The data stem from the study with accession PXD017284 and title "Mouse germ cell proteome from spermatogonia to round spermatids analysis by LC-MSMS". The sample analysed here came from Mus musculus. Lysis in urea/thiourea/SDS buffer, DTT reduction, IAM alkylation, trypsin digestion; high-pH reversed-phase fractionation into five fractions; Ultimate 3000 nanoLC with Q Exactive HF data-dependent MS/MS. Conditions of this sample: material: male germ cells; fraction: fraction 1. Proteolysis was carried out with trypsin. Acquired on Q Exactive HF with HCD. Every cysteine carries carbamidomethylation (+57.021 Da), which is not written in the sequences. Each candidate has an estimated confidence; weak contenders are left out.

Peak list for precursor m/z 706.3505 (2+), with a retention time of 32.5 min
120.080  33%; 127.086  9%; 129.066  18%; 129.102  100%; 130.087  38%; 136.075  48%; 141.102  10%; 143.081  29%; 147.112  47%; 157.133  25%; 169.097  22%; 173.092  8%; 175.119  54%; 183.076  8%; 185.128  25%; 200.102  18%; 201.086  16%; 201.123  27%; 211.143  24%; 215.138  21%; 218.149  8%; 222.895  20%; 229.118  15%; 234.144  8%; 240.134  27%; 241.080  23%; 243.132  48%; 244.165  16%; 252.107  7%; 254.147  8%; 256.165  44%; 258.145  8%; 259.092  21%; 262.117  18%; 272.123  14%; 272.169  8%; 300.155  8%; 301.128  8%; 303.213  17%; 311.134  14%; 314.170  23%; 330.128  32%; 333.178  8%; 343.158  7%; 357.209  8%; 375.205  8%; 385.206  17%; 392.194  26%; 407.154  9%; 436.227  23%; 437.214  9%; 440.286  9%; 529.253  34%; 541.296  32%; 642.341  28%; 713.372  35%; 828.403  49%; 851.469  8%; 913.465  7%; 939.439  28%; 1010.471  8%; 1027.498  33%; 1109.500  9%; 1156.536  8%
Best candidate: AALEAQN[Deamidated]ALHNMK - very high, 99%
PTMs: deamidation on N7 | Molecular formula: C59H98N18O20S | Theoretical neutral mass: 1410.6925 Da | Error: -4.3 ppm | Share of listed intensity explained: 43% | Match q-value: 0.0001 | From protein: CUGBP Elav-like family member 1 (Celf1, P28659) | Protein positions: 71-83 | Measured neutral mass: 1410.686 Da | Residues whose order the peaks leave open: A5-Q6, N11-M12
Peak annotations: y1 +K = 147.112, y3 +NM = 392.194, y4 +H = 529.253, y5 +L = 642.341, y6 +A = 713.372, y7 +N[Deamidated] = 828.403, y9 +AQ = 1027.498, y10 +E = 1156.536, b2 +AA = 143.081, b3 +L = 256.165, b4 +E = 385.206, y1-18 = 129.102, y1-17 = 130.087, y8-17 = 939.439, y9-17 = 1010.471, internal N[Deamidated]AL = 300.155, internal ALE = 314.170, internal ALHN = 436.227, internal N[Deamidated]ALH = 437.214